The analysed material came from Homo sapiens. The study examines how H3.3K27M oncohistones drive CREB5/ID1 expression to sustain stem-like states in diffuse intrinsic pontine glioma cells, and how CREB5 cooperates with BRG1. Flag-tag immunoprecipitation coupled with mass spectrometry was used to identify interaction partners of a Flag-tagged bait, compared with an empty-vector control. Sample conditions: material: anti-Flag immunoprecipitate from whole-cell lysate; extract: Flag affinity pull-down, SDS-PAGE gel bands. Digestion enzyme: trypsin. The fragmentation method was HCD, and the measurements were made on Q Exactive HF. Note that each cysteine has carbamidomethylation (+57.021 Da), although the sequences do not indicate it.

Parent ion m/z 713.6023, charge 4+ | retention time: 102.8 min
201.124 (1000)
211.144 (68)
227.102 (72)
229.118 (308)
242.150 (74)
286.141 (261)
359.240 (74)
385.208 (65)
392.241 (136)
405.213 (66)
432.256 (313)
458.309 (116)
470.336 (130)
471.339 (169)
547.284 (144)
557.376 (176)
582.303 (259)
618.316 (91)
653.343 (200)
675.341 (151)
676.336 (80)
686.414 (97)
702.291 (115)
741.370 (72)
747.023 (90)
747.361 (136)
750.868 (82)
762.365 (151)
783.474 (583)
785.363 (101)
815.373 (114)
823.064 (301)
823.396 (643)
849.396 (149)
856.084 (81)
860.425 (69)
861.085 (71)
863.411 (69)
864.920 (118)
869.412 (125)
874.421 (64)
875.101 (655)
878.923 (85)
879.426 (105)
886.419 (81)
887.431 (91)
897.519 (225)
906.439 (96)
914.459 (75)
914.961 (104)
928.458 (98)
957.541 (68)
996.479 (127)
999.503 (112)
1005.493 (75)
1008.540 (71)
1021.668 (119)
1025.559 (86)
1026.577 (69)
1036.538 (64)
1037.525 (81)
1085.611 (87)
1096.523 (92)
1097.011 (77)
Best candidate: DLGVLDVIFHPTQPWVFSSGADGTVR and a potassium ion in place of a proton (+37.956 Da), position not fixed by the fragments
ID confidence: 90%
Source protein: Ribosome biogenesis protein BOP1 (BOP1, Q14137)
Neutral mass: 2850.380 Da
Annotated peaks: 432.256 = y4, 547.284 = y5, 618.316 = y6, 675.341 = y7, 762.365 = y8, 849.396 = y9, 996.479 = y10, 785.363 = y21+++, 823.064 = y22+++, 856.084 = y23+++, 875.101 = y24+++, 229.118 = b2, 286.141 = b3, 385.208 = b4, 863.411 = b8, 878.923 = b15++, 928.458 = b16++, 201.124 = a2, 823.396 = y22+++ isotope, 879.426 = b15++ isotope